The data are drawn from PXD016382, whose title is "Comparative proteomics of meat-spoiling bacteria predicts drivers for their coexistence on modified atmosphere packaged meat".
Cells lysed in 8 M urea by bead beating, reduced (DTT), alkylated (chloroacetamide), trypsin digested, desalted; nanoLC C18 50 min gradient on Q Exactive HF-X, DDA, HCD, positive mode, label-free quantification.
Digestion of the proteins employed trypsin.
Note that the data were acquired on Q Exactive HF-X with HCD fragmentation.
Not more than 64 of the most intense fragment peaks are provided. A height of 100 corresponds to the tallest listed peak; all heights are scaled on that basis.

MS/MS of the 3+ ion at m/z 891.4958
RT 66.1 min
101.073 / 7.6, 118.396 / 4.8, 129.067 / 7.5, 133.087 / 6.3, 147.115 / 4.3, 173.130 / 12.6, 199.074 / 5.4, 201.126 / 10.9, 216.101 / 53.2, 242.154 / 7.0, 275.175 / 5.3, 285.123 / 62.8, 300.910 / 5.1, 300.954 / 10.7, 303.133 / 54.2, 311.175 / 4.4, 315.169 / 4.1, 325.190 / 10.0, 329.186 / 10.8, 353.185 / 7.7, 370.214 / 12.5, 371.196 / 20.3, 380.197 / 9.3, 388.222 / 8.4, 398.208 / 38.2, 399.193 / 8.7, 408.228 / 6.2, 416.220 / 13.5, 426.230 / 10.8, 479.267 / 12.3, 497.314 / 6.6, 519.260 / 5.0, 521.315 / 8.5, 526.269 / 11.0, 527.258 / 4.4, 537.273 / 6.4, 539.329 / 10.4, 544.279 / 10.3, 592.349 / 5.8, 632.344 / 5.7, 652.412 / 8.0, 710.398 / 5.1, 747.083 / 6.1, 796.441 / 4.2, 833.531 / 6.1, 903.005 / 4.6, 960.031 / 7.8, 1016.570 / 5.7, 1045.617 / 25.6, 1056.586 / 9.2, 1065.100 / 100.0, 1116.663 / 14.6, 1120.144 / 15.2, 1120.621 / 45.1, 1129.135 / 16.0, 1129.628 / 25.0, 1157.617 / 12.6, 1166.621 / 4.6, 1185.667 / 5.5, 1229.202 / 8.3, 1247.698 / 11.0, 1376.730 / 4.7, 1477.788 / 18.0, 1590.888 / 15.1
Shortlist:
* TNSIQPLNTIITEMAPDKLLGFQK | high, 99%
Modified residues: none; Matched intensity: 78%; Bonds covered: 18 of 23; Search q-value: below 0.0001; Residues the ladder does not order: T1-N2, T9-I10, P16-D17, K18-L19, G21-F22
Identified fragments: 101.073 = immonium Q | 147.115 = y(1)+ | 173.130 = SI-CO internal | 199.074 = b(2)-NH3+ | 201.126 = SI internal | 216.101 = b(2)+ | 242.154 = IQ internal | 275.175 = y(2)+ | 285.123 = b(3)-H2O+ | 303.133 = b(3)+ | 311.175 = SIQ-H2O internal | 315.169 = NSI internal | 325.190 = PLN internal | 329.186 = SIQ internal | 388.222 = a(4)+ | 398.208 = b(4)-H2O+ | 399.193 = b(4)-NH3+ | 416.220 = b(4)+ | 479.267 = y(4)+ | 526.269 = b(5)-H2O+ | 539.329 = PLNTI internal | 544.279 = b(5)+ | 592.349 = y(5)+ | 652.412 = PLNTII internal | 833.531 = y(7)+ | 903.005 = y(16)++ | 960.031 = y(17)++ | 1016.570 = y(18)++ | 1045.617 = y(9)+ | 1056.586 = y(19)-NH3++ | 1065.100 = y(19)++ | 1116.663 = y(10)+ | 1120.621 = y(20)-NH3++ | 1129.135 = y(20)++ | 1129.628 = y(20)++ iso1 | 1185.667 = y(21)++ | 1247.698 = y(11)+ | 1376.730 = y(12)+ | 1477.788 = y(13)+ | 1590.888 = y(14)+